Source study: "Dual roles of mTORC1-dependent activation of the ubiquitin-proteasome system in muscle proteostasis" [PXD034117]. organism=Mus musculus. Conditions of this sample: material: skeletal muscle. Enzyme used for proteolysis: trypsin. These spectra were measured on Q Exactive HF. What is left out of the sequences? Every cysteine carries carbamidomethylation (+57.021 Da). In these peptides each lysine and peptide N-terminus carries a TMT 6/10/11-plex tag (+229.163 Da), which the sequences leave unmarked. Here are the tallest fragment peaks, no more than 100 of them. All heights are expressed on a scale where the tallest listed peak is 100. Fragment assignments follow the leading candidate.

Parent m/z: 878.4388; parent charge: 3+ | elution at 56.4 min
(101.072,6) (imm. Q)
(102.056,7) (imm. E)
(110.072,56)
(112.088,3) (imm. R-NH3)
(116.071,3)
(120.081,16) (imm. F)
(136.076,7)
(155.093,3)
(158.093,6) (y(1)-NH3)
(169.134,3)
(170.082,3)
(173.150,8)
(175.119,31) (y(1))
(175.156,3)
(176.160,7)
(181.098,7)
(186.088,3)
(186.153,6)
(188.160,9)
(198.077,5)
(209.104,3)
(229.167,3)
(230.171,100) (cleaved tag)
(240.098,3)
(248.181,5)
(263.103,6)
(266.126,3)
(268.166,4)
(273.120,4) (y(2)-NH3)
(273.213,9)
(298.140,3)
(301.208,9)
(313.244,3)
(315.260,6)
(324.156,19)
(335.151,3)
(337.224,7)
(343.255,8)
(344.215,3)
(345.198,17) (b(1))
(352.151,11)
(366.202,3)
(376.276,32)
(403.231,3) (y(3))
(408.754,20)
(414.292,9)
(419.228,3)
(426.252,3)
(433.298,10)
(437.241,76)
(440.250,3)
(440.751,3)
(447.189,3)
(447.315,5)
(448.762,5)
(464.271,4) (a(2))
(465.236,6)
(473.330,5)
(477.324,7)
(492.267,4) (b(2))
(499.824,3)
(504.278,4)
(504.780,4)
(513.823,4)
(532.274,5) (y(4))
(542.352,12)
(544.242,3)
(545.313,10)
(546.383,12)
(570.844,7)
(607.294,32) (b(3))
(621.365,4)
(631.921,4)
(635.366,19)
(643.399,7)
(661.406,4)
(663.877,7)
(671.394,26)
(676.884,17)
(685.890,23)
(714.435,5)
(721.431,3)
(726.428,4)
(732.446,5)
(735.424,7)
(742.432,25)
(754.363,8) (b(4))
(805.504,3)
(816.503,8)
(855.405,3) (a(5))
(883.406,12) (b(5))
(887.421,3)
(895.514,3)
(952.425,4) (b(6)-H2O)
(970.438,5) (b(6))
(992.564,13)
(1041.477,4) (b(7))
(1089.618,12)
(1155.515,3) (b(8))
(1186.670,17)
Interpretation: DFDFESANAQFNKEEIDR - 0.99
Modified residues: only the fixed ones | Calculated monoisotopic mass: 2632.2811 Da | Precursor mass error: +5.1 ppm | Explained intensity: 28% | Backbone bonds with an ion: 11 of 17 | Observed mass: 2632.295 Da | Residues whose order the peaks leave open: A9-E14, I16-D17